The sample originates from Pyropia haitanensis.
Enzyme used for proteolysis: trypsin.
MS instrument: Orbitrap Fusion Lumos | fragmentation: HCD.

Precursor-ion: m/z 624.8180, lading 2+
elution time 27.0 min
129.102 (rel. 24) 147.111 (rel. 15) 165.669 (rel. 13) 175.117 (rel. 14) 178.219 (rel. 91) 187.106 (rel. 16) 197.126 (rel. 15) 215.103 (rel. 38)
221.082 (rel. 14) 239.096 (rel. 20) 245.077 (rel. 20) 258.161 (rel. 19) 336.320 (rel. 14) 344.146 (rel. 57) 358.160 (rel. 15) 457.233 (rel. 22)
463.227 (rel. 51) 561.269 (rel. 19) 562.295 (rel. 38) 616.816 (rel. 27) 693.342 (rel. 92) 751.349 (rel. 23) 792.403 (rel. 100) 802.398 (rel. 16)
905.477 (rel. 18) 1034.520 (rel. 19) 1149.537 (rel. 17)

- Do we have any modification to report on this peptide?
  None.

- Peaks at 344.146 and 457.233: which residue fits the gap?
  The residue mass of leucine or isoleucine (L/I) is 113.084, which matches the gap of 113.087.

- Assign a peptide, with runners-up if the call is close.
  VDEIVMVGGSSR
Match confidence: 0.99
Next best: none in contention

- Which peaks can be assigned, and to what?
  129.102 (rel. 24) [?] 147.111 (rel. 15) [?] 165.669 (rel. 13) [?] 175.117 (rel. 14) [y1] 178.219 (rel. 91) [?] 187.106 (rel. 16) [a2] 197.126 (rel. 15) [?] 215.103 (rel. 38) [b2]
221.082 (rel. 14) [?] 239.096 (rel. 20) [?] 245.077 (rel. 20) [internal DE] 258.161 (rel. 19) [?] 336.320 (rel. 14) [?] 344.146 (rel. 57) [b3] 358.160 (rel. 15) [internal DEI] 457.233 (rel. 22) [b4]
463.227 (rel. 51) [y5] 561.269 (rel. 19) [?] 562.295 (rel. 38) [y6] 616.816 (rel. 27) [?] 693.342 (rel. 92) [y7] 751.349 (rel. 23) [?] 792.403 (rel. 100) [y8] 802.398 (rel. 16) [?]
905.477 (rel. 18) [y9] 1034.520 (rel. 19) [y10] 1149.537 (rel. 17) [y11]

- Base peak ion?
  What appears at m/z 792.403 is y8, namely the last 8 residues (VMVGGSSR), charge 1+.

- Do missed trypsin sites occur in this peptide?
  No missed sites.

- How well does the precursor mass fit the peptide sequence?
  Theoretical m/z = 624.8163, thus error = +2.8 ppm.

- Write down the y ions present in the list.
  y1, y5, y6, y7, y8, y9, y10 and y11.